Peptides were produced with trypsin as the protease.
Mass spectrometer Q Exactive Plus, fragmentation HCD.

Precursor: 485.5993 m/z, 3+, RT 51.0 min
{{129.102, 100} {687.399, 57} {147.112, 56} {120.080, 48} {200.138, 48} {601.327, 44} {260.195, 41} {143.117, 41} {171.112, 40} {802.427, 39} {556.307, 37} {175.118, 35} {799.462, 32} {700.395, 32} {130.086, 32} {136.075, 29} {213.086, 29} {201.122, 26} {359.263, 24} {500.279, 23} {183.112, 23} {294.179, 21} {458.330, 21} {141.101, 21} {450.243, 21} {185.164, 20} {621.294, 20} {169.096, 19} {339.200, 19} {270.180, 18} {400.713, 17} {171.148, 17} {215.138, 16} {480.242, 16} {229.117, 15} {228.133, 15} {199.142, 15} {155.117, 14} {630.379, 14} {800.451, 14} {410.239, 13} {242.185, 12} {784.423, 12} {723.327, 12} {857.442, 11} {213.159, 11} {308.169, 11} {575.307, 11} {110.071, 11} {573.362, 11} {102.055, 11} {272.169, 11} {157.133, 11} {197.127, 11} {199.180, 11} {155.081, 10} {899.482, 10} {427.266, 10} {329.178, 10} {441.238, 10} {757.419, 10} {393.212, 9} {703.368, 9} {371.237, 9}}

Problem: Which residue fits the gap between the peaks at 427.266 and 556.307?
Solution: Peak-to-peak difference 129.041; matches glutamate (E), residue mass 129.043.

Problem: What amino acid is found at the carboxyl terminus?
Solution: K, lysine.

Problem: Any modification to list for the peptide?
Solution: No, none.

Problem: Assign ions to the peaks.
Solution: 102.055 is imm(E); 129.102 is y1-H2O; 130.086 is y1-NH3; 147.112 is y1; 200.138 is a2; 228.133 is b2; 242.185 is y2-H2O; 260.195 is y2; 329.178 is internal KAE; 339.200 is b3-NH3; 359.263 is y3; 410.239 is b4-NH3; 427.266 is b4; 441.238 is y9-H2O++; 450.243 is y9++; 458.330 is y4; 556.307 is b5; 573.362 is y5; 630.379 is y6; 687.399 is y7; 784.423 is y8-H2O; 802.427 is y8; 899.482 is y9

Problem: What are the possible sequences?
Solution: NLKAEPDGGDVVLK (99%)

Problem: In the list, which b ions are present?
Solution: b2, b4 and b5.